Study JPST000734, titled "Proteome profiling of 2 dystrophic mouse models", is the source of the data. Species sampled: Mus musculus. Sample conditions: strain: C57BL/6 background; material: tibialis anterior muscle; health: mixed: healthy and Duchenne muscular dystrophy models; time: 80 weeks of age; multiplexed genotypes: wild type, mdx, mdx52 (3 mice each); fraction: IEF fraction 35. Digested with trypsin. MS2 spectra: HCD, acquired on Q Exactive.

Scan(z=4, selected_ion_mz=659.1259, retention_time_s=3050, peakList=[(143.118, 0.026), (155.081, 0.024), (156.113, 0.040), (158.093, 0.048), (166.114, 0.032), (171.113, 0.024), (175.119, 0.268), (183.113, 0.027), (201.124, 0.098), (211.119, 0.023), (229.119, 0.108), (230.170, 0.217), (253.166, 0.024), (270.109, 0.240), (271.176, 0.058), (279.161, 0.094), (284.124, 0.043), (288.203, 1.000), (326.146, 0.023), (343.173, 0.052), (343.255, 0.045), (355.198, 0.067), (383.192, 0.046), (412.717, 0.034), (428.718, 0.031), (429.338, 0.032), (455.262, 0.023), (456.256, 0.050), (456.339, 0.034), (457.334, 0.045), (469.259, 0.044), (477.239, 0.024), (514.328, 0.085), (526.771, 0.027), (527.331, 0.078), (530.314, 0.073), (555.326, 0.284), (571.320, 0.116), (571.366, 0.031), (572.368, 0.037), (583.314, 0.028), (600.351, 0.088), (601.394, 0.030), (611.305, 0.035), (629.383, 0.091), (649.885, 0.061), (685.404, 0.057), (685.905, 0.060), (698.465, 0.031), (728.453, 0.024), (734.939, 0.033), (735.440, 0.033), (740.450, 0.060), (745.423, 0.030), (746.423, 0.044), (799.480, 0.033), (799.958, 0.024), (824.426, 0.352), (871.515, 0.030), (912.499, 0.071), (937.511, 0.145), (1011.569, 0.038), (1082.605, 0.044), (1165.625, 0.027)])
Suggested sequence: ARDIVPGDIVEVAVGDK[TMT6plex]VPADIR 0.75; alternatively ARDIVPGDIVEVAVGDK[TMT6plex]VPADLR 0.25
Leucine and isoleucine cannot be told apart here.
Neutral mass: 2632.474 Da
Peak annotations (first sequence): 175.12 is y1, 288.20 is y2, 571.32 is y5, 514.33 is y7^2, 600.35 is y9^2, 649.89 is y10^2, 685.40 is y11^2, 734.94 is y12^2, 343.17 is b3, 456.26 is b4, 555.33 is b5, 824.43 is b8, 412.72 is b8^2, 937.51 is b9, 469.26 is b9^2, 1165.63 is b11, 583.31 is b11^2, 158.09 is y1-NH3, 271.18 is y2-NH3, 211.12 is b2-NH3, 326.15 is b3-NH3, 527.33 is a5, 143.12 is internal VA-CO, 155.08 is internal PG, 171.11 is internal VA, 201.12 is internal DI-CO, 229.12 is internal DI, 270.11 is internal PGD, 284.12 is internal PAD, 383.19 is internal PGDI, 429.34 is internal K[TMT6plex]V-CO, 457.33 is internal K[TMT6plex]V, 530.31 is internal GDK[TMT6plex], 611.31 is internal PGDIVE, 629.38 is internal VGDK[TMT6plex], 230.17 is tag ion, 685.91 is y11^2 isotope, 735.44 is y12^2 isotope